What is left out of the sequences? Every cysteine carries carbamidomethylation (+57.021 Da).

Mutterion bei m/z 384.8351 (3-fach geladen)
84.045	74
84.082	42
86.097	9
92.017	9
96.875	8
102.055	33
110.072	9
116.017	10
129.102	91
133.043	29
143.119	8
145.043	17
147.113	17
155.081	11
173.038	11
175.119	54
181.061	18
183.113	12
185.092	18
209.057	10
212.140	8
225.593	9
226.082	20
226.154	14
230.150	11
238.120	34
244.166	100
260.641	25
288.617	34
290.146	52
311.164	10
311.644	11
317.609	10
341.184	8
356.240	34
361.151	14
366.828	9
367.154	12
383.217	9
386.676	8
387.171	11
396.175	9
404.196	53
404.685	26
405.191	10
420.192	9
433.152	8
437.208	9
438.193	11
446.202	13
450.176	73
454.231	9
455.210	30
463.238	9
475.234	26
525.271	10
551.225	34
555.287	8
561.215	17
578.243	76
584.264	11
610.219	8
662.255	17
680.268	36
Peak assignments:
* 84.045 = E-H2O immonium
* 84.082 = K-NH3 immonium
* 102.055 = a1
* 133.043 = C(cam) immonium
* 175.119 = y1
* 225.593 = y3^2
* 226.082 = b2-H2O
* 290.146 = y2
* 396.175 = y6-NH3^2
* 404.685 = y6^2
* 433.152 = y3-NH3
* 446.202 = y7-H2O^2
* 450.176 = y3
* 455.210 = y7^2
* 551.225 = y4
* 584.264 = b5-H2O
* 662.255 = y5-H2O
* 680.268 = y5
Possible peptides:
  ENTKETCDR - fairly high
PTMs: only the fixed ones | Chemical formula: C43H73N15O20S | Intensity explained: 39% | Backbone bonds with an ion: 7 of 8 | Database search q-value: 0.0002 | Observed mass: 1151.483 Da

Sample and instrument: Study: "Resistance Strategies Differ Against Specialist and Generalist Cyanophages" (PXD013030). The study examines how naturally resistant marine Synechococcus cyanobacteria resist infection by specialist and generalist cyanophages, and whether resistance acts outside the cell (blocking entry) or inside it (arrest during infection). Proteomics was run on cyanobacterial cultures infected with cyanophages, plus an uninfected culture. Conditions of this sample: organism: Synechococcus; treatment: cyanophage infection. The digest was prepared with trypsin. Instrument: Q Exactive (fragmentation by HCD).